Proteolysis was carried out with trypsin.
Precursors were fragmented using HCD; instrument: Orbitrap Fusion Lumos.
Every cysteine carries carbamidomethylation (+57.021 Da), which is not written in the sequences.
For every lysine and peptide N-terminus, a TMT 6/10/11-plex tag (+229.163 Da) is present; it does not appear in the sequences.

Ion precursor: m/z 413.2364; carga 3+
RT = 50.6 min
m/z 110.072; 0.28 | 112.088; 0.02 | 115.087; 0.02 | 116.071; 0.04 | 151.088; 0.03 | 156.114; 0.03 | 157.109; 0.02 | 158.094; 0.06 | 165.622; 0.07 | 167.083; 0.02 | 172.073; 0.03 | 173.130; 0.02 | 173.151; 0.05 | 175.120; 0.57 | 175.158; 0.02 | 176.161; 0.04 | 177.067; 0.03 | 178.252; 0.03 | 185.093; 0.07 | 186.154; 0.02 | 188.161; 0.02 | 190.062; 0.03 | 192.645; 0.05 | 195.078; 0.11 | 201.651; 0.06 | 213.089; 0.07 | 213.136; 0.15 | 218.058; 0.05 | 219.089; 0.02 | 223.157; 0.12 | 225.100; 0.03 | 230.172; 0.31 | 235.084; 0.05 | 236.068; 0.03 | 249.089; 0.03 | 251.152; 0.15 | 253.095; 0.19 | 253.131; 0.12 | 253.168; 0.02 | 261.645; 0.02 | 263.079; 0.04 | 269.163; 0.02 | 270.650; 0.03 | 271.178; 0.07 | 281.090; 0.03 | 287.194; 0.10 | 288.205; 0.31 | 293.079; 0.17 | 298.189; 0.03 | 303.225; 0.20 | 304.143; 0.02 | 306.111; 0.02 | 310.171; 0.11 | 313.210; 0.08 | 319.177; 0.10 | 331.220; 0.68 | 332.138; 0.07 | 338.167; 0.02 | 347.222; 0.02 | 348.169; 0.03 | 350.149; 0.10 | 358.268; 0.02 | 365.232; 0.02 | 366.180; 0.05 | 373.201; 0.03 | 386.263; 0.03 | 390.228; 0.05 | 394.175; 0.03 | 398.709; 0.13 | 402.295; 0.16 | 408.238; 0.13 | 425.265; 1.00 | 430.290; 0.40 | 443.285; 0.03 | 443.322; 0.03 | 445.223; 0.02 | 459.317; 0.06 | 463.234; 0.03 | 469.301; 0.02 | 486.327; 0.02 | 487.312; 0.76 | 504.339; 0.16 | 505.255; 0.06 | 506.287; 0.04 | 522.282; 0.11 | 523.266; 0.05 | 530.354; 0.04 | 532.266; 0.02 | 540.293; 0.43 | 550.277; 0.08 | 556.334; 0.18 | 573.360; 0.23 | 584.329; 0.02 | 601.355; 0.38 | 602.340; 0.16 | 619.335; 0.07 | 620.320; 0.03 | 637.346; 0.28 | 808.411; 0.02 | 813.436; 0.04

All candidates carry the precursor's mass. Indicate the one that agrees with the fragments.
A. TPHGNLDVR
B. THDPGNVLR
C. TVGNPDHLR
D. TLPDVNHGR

Best fit: C
Matching b and y ions: 2 for A, 3 for B, 14 for C and 2 for D.

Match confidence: 0.99
Peak labels: y3 = 425.265, b3 = 487.312, b1 = 331.220, y1 = 175.120, y4 = 540.293, b2 = 430.290, b4 = 601.355, tag ion = 230.172, y2 = 288.205, y5 = 637.346, imm. H = 110.072, a4 = 573.360, a1 = 303.225, internal-DH = 253.095, a2 = 402.295, y3^2+ = 213.136, internal-HL = 251.152, y3-NH3 = 408.238, internal-HL-CO = 223.157, y4-H2O = 522.282, y5-H2O^2+ = 310.171, y5^2+ = 319.177, internal-PDH = 350.149, y5-H2O = 619.335, y2-NH3 = 271.178, internal-PD = 213.089, internal-PD-CO = 185.093, y1-NH3 = 158.094, a3 = 459.317, y4-NH3 = 523.266, internal-DHL = 366.180, b6 = 813.436, internal-DH-CO = 225.100, internal-PDHL = 463.234, y5-NH3 = 620.320, y4^2+ = 270.650, internal-GN = 172.073, imm. R-NH3 = 112.088, y7 = 808.411, y1-H2O = 157.109, y4-H2O^2+ = 261.645, b4-NH3 = 584.329, b3-H2O = 469.301